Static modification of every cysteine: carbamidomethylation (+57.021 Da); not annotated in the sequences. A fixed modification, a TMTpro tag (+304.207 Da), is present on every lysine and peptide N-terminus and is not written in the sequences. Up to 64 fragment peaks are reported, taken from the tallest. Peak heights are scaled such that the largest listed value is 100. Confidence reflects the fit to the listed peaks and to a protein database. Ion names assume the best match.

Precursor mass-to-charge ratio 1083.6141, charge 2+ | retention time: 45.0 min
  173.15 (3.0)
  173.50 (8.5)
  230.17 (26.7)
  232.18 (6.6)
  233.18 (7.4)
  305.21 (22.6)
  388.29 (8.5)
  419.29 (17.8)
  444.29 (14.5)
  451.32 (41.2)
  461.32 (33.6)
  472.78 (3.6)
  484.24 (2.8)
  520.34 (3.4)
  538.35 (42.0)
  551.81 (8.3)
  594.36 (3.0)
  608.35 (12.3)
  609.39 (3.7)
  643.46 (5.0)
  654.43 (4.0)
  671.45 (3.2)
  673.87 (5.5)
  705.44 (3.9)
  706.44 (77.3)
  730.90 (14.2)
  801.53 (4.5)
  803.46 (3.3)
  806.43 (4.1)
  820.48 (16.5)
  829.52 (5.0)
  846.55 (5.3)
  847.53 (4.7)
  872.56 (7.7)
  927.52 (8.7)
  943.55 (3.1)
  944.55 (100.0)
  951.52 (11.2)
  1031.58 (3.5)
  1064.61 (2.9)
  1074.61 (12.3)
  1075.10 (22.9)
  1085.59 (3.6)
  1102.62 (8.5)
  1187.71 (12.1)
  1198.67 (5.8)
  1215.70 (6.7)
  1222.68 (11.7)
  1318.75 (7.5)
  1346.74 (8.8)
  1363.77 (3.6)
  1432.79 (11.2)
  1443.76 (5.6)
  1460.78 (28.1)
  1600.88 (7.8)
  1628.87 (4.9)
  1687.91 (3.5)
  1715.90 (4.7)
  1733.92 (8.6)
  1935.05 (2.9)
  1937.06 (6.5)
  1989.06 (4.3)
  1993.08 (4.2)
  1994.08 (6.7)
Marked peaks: y1 +K (451.32), y2 +S (538.35), y3 +A (609.39), y4 +P (706.44), y5 +N (820.48), y6 +M (951.52), y7 +I (1064.61), y9 +SA (1222.68), b1 +R (461.32), b3 +PI (671.45), b5 +SA (829.52), b6 +D (944.55), b7 +S (1031.58), b8 +A (1102.62), b8++ (551.81), b9 +I (1215.70), b9++ (608.35), b10 +M (1346.74), b10++ (673.87), b11 +N (1460.78), b11++ (730.90), b13 +PA (1628.87), b14 +S (1715.90), y2-H2O (520.34), y5-NH3 (803.46), y14-H2O (1687.91), b3-NH3 (654.43), b6-NH3 (927.52), b8-NH3 (1085.59), b9-NH3 (1198.67), b11-NH3 (1443.76), b13-NH3++ (806.43), a3 (643.46), a5 (801.53), a9 (1187.71), a10 (1318.75), a11 (1432.79), a13 (1600.88), parent-H2O++ (1074.61), parent-NH3++ (1075.10), internal-PISAD (484.24), cleaved tag (305.21)
Call: RPISADSAIMNPASK (very strong, 99%)
Mods: only the fixed ones
Molecular formula: C81[13C]14H162N22[15N]4O28S
Calculated mass: 2165.2124 Da
Mass error: +0.6 ppm
Source protein: Clathrin heavy chain 1 (Cltc, P11442)
Protein positions: 64-78
Order not fixed by the main ion series: P2-I3, S4-A5

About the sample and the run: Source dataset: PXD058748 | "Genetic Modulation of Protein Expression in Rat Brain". Organism: Rattus norvegicus. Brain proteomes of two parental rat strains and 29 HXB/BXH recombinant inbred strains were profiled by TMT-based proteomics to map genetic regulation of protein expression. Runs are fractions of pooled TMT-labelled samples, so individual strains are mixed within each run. Digestion of the proteins employed trypsin. Note that the data were acquired on Orbitrap Fusion with HCD fragmentation.